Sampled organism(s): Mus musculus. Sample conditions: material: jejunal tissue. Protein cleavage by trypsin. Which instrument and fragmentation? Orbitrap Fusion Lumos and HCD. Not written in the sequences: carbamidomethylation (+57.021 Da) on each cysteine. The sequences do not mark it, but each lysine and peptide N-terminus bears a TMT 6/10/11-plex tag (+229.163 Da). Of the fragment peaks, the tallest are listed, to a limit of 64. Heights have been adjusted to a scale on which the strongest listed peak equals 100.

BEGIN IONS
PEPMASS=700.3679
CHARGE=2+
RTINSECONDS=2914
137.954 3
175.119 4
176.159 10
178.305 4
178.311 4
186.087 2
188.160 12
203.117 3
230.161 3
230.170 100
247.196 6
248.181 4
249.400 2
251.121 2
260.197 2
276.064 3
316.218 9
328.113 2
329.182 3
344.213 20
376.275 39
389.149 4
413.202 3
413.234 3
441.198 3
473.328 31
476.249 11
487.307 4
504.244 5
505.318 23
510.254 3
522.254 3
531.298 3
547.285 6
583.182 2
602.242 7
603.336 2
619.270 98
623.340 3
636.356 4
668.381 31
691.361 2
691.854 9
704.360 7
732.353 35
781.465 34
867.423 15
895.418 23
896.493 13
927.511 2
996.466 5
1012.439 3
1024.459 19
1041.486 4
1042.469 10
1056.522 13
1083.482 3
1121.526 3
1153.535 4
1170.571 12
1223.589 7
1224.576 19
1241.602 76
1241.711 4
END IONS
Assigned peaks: 376.275 (y(1)) | 505.318 (y(2)) | 668.381 (y(3)) | 781.465 (y(4)) | 896.493 (y(5)) | 1056.522 (y(6)) | 344.213 (b(1)) | 504.244 (b(2)) | 619.270 (b(3)) | 732.353 (b(4)) | 895.418 (b(5)) | 1024.459 (b(6)) | 487.307 (y(2)-H2O) | 602.242 (b(3)-NH3) | 316.218 (a(1)) | 476.249 (a(2)) | 704.360 (a(4)) | 867.423 (a(5)) | 996.466 (a(6)) | 691.361 (precursor-H2O^2) | 691.854 (precursor-NH3^2) | 276.064 (CD internal) | 389.149 (CDL internal) | 230.170 (cleaved tag)
Candidate peptides:
#1 NCDLYEK (almost certain)
Precursor error: -0.5 ppm
Explained intensity: 66%
Bonds covered: 6 of 6
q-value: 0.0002
Cleavage: one end was not made by the enzyme
Stretches of unproven order: none